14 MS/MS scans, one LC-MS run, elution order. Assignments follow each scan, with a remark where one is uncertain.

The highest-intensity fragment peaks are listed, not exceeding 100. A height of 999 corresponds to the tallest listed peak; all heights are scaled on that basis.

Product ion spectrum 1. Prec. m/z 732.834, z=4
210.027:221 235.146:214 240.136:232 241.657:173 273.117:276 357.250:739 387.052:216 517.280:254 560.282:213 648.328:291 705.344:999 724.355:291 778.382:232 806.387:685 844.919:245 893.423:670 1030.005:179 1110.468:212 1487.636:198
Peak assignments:
240.14 b2-H2O
357.25 y3
517.28 y4
648.33 y5
705.34 y6
806.39 y7
893.42 y8
1110.47 y10
Assignment: EKTETQEESLNKEAAEGC(cam)STGMC(cam)PLK via the M+1 peak - 0.85; or something unlisted - 0.15
PTMs: carbamidomethylation on C18 and carbamidomethylation on C23
Elemental formula: C117H195N33O48S3
Theoretical neutral mass: 2926.2994 Da
Share of listed intensity explained: 62%
Observed mass: 2927.307 Da (M+1 peak)

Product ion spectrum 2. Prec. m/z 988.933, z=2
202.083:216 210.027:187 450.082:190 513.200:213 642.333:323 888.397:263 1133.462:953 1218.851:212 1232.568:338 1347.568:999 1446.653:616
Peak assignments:
202.08 b2
513.20 b5-H2O
642.33 y6
888.40 y8
1133.46 y10
1232.57 y11
1347.57 y12
1446.65 y13
Assignment: SNNNTVDVNMMDNNPAAR - 0.90
PTMs: none
Elemental formula: C76H125N27O31S2
Theoretical neutral mass: 1975.8476 Da
Share of listed intensity explained: 87%
Observed mass: 1975.851 Da

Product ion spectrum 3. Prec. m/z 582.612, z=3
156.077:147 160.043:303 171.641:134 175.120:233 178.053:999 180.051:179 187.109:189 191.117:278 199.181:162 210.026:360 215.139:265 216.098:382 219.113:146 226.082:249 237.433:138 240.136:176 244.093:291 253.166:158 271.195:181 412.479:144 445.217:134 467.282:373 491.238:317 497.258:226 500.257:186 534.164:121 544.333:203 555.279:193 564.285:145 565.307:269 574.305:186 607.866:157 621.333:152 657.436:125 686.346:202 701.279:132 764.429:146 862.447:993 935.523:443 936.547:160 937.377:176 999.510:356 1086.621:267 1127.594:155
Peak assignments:
175.12 y1
216.10 a2
226.08 b2-H2O
244.09 b2
500.26 y9++
555.28 y10-H2O++
564.29 y10++
686.35 y12++
862.45 y8
999.51 y9
Assignment: NEMMIQHPTASMLSR - 0.85; or something unlisted - 0.15
PTMs: none
Elemental formula: C71H120N22O23S3
Theoretical neutral mass: 1744.8059 Da
Share of listed intensity explained: 30%
Observed mass: 1744.814 Da

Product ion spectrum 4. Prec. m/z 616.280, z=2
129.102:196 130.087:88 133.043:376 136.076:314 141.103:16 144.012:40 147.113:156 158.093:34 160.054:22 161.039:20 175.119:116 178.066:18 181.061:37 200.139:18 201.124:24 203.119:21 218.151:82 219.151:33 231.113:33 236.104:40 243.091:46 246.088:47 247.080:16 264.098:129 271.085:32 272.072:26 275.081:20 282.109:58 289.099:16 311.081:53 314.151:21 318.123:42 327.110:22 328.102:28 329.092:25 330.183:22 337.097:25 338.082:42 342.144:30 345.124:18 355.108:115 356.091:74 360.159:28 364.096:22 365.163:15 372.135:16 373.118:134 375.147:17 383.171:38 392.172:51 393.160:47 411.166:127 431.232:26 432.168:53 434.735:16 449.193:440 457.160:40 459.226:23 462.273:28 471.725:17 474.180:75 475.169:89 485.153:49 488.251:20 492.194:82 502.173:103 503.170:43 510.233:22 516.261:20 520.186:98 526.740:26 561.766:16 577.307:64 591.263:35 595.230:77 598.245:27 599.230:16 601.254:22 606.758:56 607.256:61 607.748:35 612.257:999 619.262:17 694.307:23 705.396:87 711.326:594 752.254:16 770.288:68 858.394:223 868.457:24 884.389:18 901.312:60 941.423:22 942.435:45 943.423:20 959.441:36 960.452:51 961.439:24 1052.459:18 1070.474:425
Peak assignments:
129.10 y1-H2O
130.09 y1-NH3
136.08 Imm-Y
147.11 y1
200.14 y2-H2O
201.12 y2-NH3
218.15 y2
364.10 b3
434.74 y7++
462.27 y4
516.26 y8++
577.31 y5
705.40 y6
770.29 b6
868.46 y7
901.31 b7
Assignment: C(pyrocam)GYYKDMLAK - 0.35; or something unlisted - 0.65
Observed mass: 1230.545 Da

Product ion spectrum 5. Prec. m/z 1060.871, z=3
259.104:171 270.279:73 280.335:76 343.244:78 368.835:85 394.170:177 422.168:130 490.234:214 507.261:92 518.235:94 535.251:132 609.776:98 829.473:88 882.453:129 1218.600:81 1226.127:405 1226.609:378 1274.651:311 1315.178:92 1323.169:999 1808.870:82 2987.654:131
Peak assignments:
259.10 b3
394.17 a4
422.17 b4
535.25 b5
1226.13 y23++
1274.65 y24++
1323.17 y25++
Assignment: SGNYLPPPPTPENEGNSC(cam)LGGVILTTPNRK via the M+1 peak - 0.60; or something unlisted - 0.40
Observed mass: 3179.591 Da (M+1 peak)

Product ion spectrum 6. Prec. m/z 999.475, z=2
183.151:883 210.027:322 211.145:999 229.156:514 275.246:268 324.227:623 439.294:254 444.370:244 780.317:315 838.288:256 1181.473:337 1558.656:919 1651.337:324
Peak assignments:
211.15 y2-H2O
229.16 y2
324.23 y3-H2O
439.29 y4
1181.47 b11
1558.66 b14
Assignment: KFGGTC(cam)ENATDFTEPILP via the M+1 peak - 0.60; or something unlisted - 0.40
Observed mass: 1996.935 Da (M+1 peak)

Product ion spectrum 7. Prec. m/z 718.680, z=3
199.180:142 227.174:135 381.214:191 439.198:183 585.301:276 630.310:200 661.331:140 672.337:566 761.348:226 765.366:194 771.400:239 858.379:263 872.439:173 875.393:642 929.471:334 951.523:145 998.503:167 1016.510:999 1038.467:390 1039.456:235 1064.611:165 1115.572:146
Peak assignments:
381.21 y3
439.20 internal SGFF
585.30 y5
630.31 b6
672.34 y6
761.35 b7
771.40 y7
858.38 b8-NH3
872.44 y8
875.39 b8
929.47 y9
998.50 y10-H2O
1016.51 y10
1038.47 b9
1115.57 y11
Assignment: DGTKVEMNYVSGTVSGFFSK via the M+1 peak - 0.99
PTMs: none
Elemental formula: C95H145N23O32S
Theoretical neutral mass: 2152.0147 Da
Share of listed intensity explained: 81%
Observed mass: 2153.018 Da (M+1 peak)

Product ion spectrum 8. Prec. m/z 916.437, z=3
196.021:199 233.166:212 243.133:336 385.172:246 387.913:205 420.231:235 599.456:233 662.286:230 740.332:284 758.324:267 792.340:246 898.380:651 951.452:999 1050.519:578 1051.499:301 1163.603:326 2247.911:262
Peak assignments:
243.13 internal LE
420.23 y3
662.29 b12-H2O++
951.45 y8
1050.52 y9
1163.60 y10
Assignment: VKSYC(cam)NDQSTGTLEIVSEDLSC(cam)LK via the M+1 peak - 0.55; or something unlisted - 0.45
Observed mass: 2746.289 Da (M+1 peak)

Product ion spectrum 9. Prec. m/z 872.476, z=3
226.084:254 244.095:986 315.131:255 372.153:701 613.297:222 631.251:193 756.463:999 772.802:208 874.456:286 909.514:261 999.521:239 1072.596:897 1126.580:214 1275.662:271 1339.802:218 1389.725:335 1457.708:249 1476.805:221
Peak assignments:
226.08 b2-H2O
244.10 b2
315.13 b3
372.15 b4
756.46 y7
1072.60 y19++
1275.66 b12
1476.81 y13
Assignment: NEAGVPMVNLLHNENIIPGIKVDK via the M+1 peak - 0.90
PTMs: none
Elemental formula: C115H192N32O35S
Theoretical neutral mass: 2613.3949 Da
Share of listed intensity explained: 65%
Observed mass: 2614.406 Da (M+1 peak)

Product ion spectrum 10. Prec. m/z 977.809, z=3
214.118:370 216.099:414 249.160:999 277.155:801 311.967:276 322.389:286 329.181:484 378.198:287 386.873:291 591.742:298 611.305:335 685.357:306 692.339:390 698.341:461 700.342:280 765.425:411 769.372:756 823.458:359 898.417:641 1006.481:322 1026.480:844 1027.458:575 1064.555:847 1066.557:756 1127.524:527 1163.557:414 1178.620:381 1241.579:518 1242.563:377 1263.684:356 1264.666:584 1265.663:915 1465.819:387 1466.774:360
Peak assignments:
249.16 a2
277.16 b2
329.18 internal LTN
378.20 b3
611.31 y5
698.34 y6
769.37 y7
898.42 y8
1026.48 y10
1127.52 y11
1163.56 y21++
1241.58 y12
Assignment: YLTNLFGYDKVLMMNTGAEASETAYK via the M+1 peak - 0.90
PTMs: none
Elemental formula: C131H200N30O42S2
Theoretical neutral mass: 2929.3878 Da
Share of listed intensity explained: 43%
Observed mass: 2930.405 Da (M+1 peak)

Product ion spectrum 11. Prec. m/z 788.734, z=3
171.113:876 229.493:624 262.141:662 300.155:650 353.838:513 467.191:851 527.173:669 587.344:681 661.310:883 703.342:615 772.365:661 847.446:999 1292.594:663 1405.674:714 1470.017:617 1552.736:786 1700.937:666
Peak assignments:
171.11 b2
262.14 y2
300.16 internal LGE
703.34 y12++
1292.59 y11
1405.67 y12
1552.74 y13
Assignment: GLLGEEVLFLNDC(cam)VGKEVEDK via the M+1 peak - 0.90
PTMs: carbamidomethylation on C13
Elemental formula: C103H167N25O36S
Theoretical neutral mass: 2362.1726 Da
Share of listed intensity explained: 41%
Observed mass: 2363.180 Da (M+1 peak)

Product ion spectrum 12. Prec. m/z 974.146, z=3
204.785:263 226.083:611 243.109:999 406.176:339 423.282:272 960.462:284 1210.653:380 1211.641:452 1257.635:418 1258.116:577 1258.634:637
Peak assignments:
226.08 b2-NH3
243.11 b2
406.18 b3
960.46 b16++
1210.65 y10
1257.64 y21++
Assignment: NQYPSDDFVWLDKTPIFTYEEAIK via the M+1 peak - 0.60; or something unlisted - 0.40
Observed mass: 2919.416 Da (M+1 peak)

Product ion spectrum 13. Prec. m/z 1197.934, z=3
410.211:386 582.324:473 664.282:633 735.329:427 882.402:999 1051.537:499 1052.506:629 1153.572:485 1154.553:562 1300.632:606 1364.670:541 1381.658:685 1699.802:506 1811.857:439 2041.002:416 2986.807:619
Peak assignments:
582.32 internal PVNTVA
664.28 y7
735.33 y8
882.40 y9
1052.51 y11
1154.55 b11
1300.63 y13
1364.67 b13-NH3
1381.66 b13
1699.80 y17
Assignment: SNEPAQQTLGQQVPVNTVALNTFTGLFASGSDNGK via the M+1 peak - 0.55; or something unlisted - 0.45
Observed mass: 3590.780 Da (M+1 peak)

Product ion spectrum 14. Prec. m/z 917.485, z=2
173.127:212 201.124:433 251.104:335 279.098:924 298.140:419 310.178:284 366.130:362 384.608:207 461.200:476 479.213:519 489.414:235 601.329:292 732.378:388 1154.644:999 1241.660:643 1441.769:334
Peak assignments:
173.13 internal IS-CO
201.12 internal IS
251.10 a2
279.10 b2
310.18 y2
461.20 b4-H2O
479.21 b4
732.38 internal PYINLM
1154.64 y9
1241.66 y10
1441.77 y12
Assignment: YDISLSPYINLMIYK via the M+1 peak - 0.90
PTMs: none
Elemental formula: C87H133N17O24S
Theoretical neutral mass: 1831.9430 Da
Share of listed intensity explained: 79%
Observed mass: 1832.955 Da (M+1 peak)

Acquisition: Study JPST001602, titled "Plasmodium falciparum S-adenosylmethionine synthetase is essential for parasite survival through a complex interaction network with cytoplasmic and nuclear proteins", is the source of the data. Sample conditions: organism: Plasmodium falciparum; strain: NF54; extract: streptavidin pull-down of biotinylated proteins; method: nanoLC-MS/MS Orbitrap Exploris 480 DDA positive mode. Proteins were subjected to digestion with trypsin. Precursor fragmentation: HCD.